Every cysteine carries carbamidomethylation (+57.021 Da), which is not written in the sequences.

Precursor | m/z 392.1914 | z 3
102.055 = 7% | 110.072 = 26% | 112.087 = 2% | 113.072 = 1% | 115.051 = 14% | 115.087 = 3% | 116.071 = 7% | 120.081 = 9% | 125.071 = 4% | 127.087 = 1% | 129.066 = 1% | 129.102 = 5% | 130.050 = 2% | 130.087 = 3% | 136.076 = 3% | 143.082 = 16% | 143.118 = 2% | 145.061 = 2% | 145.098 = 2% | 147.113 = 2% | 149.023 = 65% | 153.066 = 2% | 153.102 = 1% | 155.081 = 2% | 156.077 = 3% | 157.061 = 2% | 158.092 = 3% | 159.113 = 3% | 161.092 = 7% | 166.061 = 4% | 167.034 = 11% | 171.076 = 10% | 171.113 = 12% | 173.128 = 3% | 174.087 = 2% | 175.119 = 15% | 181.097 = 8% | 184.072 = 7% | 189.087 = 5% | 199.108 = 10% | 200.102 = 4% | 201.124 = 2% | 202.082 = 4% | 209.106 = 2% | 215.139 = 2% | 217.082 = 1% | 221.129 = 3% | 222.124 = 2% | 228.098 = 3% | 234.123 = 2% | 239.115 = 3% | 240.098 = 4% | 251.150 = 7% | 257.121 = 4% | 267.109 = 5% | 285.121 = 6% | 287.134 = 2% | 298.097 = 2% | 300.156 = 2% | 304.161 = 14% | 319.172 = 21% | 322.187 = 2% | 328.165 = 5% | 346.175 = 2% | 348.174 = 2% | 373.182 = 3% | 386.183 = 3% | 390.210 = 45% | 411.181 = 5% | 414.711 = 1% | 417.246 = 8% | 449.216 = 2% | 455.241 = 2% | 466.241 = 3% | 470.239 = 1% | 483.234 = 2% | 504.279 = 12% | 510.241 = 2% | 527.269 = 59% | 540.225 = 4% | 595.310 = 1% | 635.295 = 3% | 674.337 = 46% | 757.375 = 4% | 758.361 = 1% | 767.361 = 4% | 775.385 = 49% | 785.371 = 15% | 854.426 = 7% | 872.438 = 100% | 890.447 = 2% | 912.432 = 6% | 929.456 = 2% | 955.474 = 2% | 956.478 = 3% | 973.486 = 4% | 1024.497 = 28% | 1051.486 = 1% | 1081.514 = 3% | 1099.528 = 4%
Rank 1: GGSTPTFHAGSR, firm
Mass error: -0.3 ppm
Cleavages seen: 9 of 11
Species: Trypanosoma brucei
Neutral mass: 1173.552 Da
Residues whose order the peaks leave open: G10-S11
Ions assigned: y1+ = 175.119, y3+ = 319.172, y4+ = 390.210, y5+ = 527.269, y6+ = 674.337, y7+ = 775.385, y8+ = 872.438, y9+ = 973.486, b2+ = 115.051, b3+ = 202.082, y1-NH3+ = 158.092, y4-NH3+ = 373.182, y5-NH3+ = 510.241, y7-H2O+ = 757.375, y7-NH3+ = 758.361, y8-H2O+ = 854.426, y9-H2O+ = 955.474, y11-H2O+ = 1099.528, b3-H2O+ = 184.072, b4-H2O+ = 285.121, a3+ = 174.087, int. AG = 129.066, int. GS = 145.061, int. ST-CO = 161.092, int. ST-H2O = 171.076, int. TP-CO = 171.113, int. TP-H2O = 181.097, int. ST = 189.087, int. TP = 199.108, int. HA = 209.106, int. TPT = 300.156, int. PTF-H2O = 328.165, int. PTF = 346.175, int. TFH = 386.183, int. PTFH = 483.234, imm H = 110.072, imm R-NH3 = 112.087, imm F = 120.081

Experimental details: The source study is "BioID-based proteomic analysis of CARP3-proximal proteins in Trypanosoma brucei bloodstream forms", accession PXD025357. Organism: Trypanosoma brucei. Sample conditions: material: cells; time: bloodstream form. Proteolysis was carried out with trypsin. Recorded on Q Exactive. Note that fragments of known charge are reported as if singly charged.